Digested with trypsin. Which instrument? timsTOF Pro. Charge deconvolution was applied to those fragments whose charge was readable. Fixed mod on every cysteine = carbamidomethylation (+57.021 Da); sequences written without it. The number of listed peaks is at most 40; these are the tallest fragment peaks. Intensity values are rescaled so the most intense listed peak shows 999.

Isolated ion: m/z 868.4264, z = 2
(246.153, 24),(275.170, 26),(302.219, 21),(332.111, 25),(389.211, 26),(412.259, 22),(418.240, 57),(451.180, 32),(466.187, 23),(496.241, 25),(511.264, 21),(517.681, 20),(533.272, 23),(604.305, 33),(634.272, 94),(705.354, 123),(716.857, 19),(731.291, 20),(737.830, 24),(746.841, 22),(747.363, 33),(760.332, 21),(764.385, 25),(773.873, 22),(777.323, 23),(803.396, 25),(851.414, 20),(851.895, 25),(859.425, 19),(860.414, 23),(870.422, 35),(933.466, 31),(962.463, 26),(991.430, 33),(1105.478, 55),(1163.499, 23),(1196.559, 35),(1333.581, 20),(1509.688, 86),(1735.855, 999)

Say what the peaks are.
418.24 y3 +DRK
533.27 y4 +D
604.31 y5 +A
705.35 y6 +T
933.47 y8 +EV
1509.69 y13
412.26 b4
803.40 b7 +EFD
746.84 y13-NH3(2+)
859.43 precursor-H2O(2+)
1735.86 precursor

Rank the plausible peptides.
- ILGQEFDEVTADDRK (prob. 99%)